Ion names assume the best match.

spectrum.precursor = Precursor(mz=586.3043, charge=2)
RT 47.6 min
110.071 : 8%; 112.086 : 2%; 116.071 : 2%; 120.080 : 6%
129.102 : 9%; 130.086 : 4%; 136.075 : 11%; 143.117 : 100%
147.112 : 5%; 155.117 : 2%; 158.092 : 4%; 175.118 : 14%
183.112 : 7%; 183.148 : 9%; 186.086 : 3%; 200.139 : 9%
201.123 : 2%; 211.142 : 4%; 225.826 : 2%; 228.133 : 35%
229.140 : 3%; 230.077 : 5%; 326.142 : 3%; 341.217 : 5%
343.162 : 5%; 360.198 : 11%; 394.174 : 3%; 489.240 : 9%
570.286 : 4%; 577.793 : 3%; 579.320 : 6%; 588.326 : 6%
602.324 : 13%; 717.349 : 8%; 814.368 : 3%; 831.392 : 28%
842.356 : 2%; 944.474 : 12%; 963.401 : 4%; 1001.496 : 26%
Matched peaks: 175.118 y1+; 360.198 y3+; 489.240 y4+; 602.324 y5+; 717.349 y6+; 831.392 y7+; 944.474 y8+; 1001.496 y9+; 228.133 b2+; 341.217 b3+; 570.286 b5+; 158.092 y1-NH3+; 814.368 y7-NH3+; 143.117 a1+; 200.139 a2+; 577.793 precursor-NH3++; 186.086 internal GQ; 230.077 internal ND; 343.162 internal IND; 112.086 imm. R-NH3
Peptide candidates:
  [+57.0215]-LGINDIEGQR, 85%
Molecular formula: C48H82N16O18
Mass error: -4.5 ppm
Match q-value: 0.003
Protein match: AT-rich interactive domain-containing protein 2 (ARID2, Q68CP9)
Protein positions: 276-285
Taxon: Homo sapiens
Observed mass: 1170.594 Da

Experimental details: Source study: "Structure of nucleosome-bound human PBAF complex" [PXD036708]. Organism: Homo sapiens. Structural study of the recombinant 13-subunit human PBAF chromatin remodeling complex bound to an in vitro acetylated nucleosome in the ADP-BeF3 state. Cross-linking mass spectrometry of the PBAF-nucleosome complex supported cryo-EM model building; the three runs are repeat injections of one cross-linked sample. Proteolytic enzyme: trypsin. Instrument and fragmentation method: Q Exactive, HCD.